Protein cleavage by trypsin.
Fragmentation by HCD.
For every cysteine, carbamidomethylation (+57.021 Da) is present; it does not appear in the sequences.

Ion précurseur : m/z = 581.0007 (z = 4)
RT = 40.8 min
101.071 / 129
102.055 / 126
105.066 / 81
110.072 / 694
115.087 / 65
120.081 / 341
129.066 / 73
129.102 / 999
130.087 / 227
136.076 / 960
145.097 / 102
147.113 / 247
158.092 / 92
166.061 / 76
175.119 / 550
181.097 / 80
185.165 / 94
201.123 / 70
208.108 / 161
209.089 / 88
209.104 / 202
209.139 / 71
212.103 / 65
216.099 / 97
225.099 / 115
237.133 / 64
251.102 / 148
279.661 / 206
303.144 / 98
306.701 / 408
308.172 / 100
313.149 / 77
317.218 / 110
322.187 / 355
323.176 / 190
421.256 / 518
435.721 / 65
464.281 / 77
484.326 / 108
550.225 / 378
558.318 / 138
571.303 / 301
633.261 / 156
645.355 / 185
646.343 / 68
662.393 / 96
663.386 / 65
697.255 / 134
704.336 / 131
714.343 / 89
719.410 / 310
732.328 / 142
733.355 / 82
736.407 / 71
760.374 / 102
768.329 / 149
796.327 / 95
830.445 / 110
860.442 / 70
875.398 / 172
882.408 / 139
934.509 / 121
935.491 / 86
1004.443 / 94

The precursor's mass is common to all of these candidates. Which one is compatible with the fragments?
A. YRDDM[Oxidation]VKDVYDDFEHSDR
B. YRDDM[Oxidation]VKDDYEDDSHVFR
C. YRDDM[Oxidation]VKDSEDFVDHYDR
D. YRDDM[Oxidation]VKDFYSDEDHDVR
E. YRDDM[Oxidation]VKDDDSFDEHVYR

The answer is B. Count of matched b and y ions: 4 for A, 13 for B, 4 for C, 4 for D and 4 for E.

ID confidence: 99%
Interpreted peaks:
  136.076 immonium Y
  110.072 immonium H
  175.119 y1
  421.256 y3
  550.225 b4
  322.187 y2
  120.081 immonium F
  279.661 y4++
  323.176 y5++
  645.355 y5
  875.398 y7
  633.261 y10-NH3++
  768.329 a6
  732.328 b6-CH4SO
  558.318 y4
  697.255 b5
  102.055 immonium E
  225.099 internal-SH
  760.374 y6
  303.144 b2-NH3
  796.327 b6
  1004.443 y8
  158.092 y1-NH3
  209.139 internal-HV-CO
  237.133 internal-HV